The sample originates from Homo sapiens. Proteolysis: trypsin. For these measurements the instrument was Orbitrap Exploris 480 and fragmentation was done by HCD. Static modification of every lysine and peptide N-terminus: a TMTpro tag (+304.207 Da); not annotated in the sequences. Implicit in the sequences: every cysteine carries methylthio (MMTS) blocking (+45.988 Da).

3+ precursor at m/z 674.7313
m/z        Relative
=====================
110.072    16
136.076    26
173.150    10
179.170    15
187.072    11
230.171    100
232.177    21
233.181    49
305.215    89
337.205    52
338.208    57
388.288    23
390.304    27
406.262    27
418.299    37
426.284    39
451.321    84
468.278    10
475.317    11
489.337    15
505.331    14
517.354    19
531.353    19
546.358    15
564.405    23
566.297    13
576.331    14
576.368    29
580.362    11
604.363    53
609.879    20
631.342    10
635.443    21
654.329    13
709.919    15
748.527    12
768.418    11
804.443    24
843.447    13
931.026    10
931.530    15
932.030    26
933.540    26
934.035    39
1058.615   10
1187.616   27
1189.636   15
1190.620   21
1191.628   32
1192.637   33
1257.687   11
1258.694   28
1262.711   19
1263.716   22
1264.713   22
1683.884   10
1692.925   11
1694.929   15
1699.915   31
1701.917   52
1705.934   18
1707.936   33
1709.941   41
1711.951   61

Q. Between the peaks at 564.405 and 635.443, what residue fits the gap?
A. Gap: 71.038 | Match: alanine (A) | Residue mass: 71.037

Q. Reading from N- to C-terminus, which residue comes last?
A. It is lysine (K).

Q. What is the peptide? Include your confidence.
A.
- IADAEQRGELAIK, probability 85%
- IADAEQRGELALK, probability 15%

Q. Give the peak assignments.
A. 451.321 -> y(1) | 564.405 -> y(2) | 635.443 -> y(3) | 748.527 -> y(4) | 609.879 -> y(8)++ | 709.919 -> y(10)++ | 418.299 -> b(1) | 489.337 -> b(2) | 604.363 -> b(3) | 804.443 -> b(5) | 390.304 -> a(1) | 576.368 -> a(3) | 305.215 -> intact tag

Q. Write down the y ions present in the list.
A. y1, y2, y3, y4, y8 and y10.

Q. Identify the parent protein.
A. Keratin, type II cytoskeletal 8 (KRT8, P05787), residues 335 to 347 (shared; other genes: 2).

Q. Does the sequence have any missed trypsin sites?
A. The count is 1, after R7.

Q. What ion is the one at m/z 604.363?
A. m/z 604.363 is labelled b(3), which refers to the first 3 residues (IAD), charge 1+.